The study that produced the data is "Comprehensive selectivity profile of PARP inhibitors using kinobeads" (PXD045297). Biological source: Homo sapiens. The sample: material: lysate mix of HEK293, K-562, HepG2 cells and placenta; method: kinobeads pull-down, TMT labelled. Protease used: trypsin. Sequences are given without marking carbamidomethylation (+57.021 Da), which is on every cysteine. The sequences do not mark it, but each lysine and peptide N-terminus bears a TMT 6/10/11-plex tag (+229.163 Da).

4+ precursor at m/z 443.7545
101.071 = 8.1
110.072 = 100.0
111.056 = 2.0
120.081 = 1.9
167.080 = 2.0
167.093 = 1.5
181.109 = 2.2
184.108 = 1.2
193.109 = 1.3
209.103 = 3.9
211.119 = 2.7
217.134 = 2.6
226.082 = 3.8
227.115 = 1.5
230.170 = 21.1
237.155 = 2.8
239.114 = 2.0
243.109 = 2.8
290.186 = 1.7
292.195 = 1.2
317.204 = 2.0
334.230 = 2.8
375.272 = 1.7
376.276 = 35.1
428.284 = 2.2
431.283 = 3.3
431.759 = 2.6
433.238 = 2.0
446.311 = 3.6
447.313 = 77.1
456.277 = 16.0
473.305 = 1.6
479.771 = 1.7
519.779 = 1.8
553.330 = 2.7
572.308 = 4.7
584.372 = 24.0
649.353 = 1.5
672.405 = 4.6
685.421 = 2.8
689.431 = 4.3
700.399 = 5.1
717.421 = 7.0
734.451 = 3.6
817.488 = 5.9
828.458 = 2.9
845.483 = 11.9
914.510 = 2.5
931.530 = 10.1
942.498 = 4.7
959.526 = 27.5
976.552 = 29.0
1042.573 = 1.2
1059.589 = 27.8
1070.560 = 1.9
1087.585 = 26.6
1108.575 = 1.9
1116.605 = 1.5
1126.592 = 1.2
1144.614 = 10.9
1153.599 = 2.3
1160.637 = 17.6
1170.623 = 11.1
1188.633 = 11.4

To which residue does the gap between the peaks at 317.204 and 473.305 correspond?
Difference 156.101, in line with arginine (R) (residue mass 156.101).

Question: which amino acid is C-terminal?
Lysine, symbol K.

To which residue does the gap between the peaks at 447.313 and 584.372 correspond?
Here the gap is 137.059, a match for histidine (H) with its residue mass of 137.059.

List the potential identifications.
SRPFQNQTHAK
Confidence in the match: 99%

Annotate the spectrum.
101.071 = imm. Q, 110.072 = imm. H, 120.081 = imm. F, 181.109 = internal HA-CO, 209.103 = internal HA, 211.119 = internal TH-CO, 230.170 = intact tag, 237.155 = b2++, 239.114 = internal TH, 243.109 = internal QN, 317.204 = b1, 376.276 = y1, 447.313 = y2, 456.277 = b2-NH3, 473.305 = b2, 519.779 = y7-NH3++, 553.330 = b3-NH3, 584.372 = y3, 685.421 = y4, 689.431 = a4, 700.399 = b4-NH3, 717.421 = b4, 817.488 = a5, 828.458 = b5-NH3, 845.483 = b5, 931.530 = a6, 942.498 = b6-NH3, 959.526 = b6, 1059.589 = a7, 1070.560 = b7-NH3, 1087.585 = b7, 1160.637 = a8, 1170.623 = b8-H2O, 1188.633 = b8

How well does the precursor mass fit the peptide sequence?
m/z calculated: 443.7547. Resulting error: -0.3 ppm.

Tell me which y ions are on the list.
y1, y2, y3 and y4.